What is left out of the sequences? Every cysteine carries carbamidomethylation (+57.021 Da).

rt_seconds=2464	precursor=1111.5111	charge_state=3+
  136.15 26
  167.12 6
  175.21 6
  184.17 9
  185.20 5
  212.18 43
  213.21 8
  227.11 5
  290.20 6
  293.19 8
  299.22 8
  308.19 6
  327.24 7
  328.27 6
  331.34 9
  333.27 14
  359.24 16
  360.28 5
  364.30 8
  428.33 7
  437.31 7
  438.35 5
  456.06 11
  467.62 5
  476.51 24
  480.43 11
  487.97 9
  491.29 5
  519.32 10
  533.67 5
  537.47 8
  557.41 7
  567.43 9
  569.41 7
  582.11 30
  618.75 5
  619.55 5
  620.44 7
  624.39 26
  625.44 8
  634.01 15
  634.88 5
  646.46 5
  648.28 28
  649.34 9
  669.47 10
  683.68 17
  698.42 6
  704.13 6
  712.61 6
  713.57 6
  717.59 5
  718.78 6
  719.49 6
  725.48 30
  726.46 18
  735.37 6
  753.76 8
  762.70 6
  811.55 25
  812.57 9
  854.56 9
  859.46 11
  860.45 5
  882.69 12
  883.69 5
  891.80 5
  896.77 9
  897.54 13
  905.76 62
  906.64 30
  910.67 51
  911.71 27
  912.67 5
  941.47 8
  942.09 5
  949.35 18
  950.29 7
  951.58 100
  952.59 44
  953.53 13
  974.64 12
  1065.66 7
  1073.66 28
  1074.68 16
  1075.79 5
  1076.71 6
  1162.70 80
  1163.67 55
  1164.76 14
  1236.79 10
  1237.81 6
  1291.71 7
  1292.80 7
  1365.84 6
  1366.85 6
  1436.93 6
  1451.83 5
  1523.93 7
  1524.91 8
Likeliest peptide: VPTERDLVYYEASPNFCEPNPETGSFGTR
Assignment confidence: high, 99%
Mass error: +0.7 ppm | Explained intensity: 61% | Order not fixed by the main ion series: V1-D6, P14-F16, G27-T28
Assignments: 175.21 (y1+) | 333.27 (y3+) | 480.43 (y4+) | 567.43 (y5+) | 624.39 (y6+) | 725.48 (y7+) | 854.56 (y8+) | 951.58 (y9+) | 476.51 (y9++) | 1065.66 (y10+) | 1162.70 (y11+) | 582.11 (y11++) | 1291.71 (y12+) | 646.46 (y12++) | 1451.83 (y13+) | 905.76 (y16++) | 949.35 (y17++) | 698.42 (b6+) | 811.55 (b7+) | 910.67 (b8+) | 456.06 (b8++) | 1073.66 (b9+) | 537.47 (b9++) | 1236.79 (b10+) | 1365.84 (b11+) | 683.68 (b11++) | 1436.93 (b12+) | 1523.93 (b13+) | 941.47 (b16++) | 136.15 (Imm-Y) | 625.44 (y6+ isotope) | 726.46 (y7+ isotope) | 812.57 (b7+ isotope) | 911.71 (b8+ isotope) | 952.59 (y9+ isotope) | 1074.68 (b9+ isotope) | 1163.67 (y11+ isotope) | 1237.81 (b10+ isotope) | 1292.80 (y12+ isotope)

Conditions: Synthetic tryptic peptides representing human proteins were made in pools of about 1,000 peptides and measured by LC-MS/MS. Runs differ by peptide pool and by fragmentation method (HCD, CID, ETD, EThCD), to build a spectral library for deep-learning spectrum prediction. Sample details: run type: standard; material: synthetic tryptic peptide pool. Spectra were recorded on Orbitrap Fusion ETD using HCD fragmentation. Fragments were measured at unit resolution, so match them within 0.5 m/z. Origin: chemical peptide synthesis.